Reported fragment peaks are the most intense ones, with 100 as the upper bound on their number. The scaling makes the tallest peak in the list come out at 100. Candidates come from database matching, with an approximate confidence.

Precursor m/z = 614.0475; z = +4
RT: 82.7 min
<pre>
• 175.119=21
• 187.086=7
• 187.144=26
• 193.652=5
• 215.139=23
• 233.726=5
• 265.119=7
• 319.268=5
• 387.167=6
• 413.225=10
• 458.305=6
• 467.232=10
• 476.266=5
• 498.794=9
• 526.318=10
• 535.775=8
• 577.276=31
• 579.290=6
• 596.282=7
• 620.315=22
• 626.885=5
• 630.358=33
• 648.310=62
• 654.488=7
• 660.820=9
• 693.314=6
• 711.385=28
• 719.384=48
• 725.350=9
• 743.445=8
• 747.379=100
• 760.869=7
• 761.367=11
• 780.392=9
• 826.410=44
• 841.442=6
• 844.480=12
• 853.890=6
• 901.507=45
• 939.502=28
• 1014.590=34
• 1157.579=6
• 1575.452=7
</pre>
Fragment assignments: 175.119 is y1, 413.225 is y3, 526.318 is y4, 711.385 is y6, 826.410 is y7, 939.502 is y8, 535.775 is y9 2+, 1157.579 is y10, 579.290 is y10 2+, 660.820 is y11 2+, 725.350 is y12 2+, 760.869 is y13 2+, 853.890 is y14 2+, 577.276 is b5, 648.310 is b6, 747.379 is b7, 467.232 is b8 2+, 620.315 is a6, 719.384 is a7, 387.167 is int(WAE), 761.367 is y13 2+ 13C
Top candidate: REFSGAVWAEYSMLDGQLTHR
Certainty: firm, 99%
Mods: none | Formula: C108H161N31O33S | Error: +0.6 ppm | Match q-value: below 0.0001 | From protein: TonB-dependent receptor (Pden_1368, A1B1S5) | Precursor neutral mass: 2452.161 Da | Stretches of unproven order: R1-G5, G16-Q17, T19-H20
Probably mixed in: TLLGTIGDAIVR, charge 2, m/z 614.87; its peaks: 215.139 is b2, 458.305 is y4, 630.358 is y6, 743.445 is y7, 901.507 is y9, 1014.590 is y10

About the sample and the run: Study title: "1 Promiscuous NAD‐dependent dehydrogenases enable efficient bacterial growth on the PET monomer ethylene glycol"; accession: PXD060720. Material from Paracoccus denitrificans SD1 was analysed. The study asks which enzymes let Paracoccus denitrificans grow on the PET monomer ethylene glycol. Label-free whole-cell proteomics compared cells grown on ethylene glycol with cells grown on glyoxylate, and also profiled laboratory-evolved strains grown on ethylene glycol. Proteins were subjected to digestion with trypsin. Which instrument and fragmentation? Orbitrap Exploris 480 and HCD.